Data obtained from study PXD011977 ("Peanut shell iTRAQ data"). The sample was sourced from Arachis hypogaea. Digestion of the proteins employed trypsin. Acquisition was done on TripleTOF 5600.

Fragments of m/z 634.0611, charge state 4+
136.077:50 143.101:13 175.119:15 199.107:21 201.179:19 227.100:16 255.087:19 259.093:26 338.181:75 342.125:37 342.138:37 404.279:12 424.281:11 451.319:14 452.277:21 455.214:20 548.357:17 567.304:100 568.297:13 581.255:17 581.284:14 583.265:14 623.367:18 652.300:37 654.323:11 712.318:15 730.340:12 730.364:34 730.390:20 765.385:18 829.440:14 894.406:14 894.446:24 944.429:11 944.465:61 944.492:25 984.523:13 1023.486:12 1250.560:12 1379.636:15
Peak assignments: 136.077 Y immonium, 175.119 y1, 199.107 int. PE-CO, 227.100 int. PE, 338.181 y2, 342.125 int. PED, 424.281 a1, 452.277 b1, 455.214 int. DIPE, 567.304 b2, 568.297 y9^2, 581.255 y4, 583.265 int. PEDLQ, 652.300 y5, 730.340 y12-NH3^2, 730.364 b3, 765.385 y6, 829.440 b4, 894.446 y7, 944.465 b5, 1379.636 y11
Sequences that fit:
- (itraq8)-FDYVDIPEDLQELAQDYR (firm, 99%)
Modified residues: an iTRAQ 8-plex tag on the N-terminus
Molecular formula: C107[13C]7H169N26[15N]O38
Error: -6.9 ppm
Matched intensity: 66%
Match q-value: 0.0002
Measured neutral mass: 2532.215 Da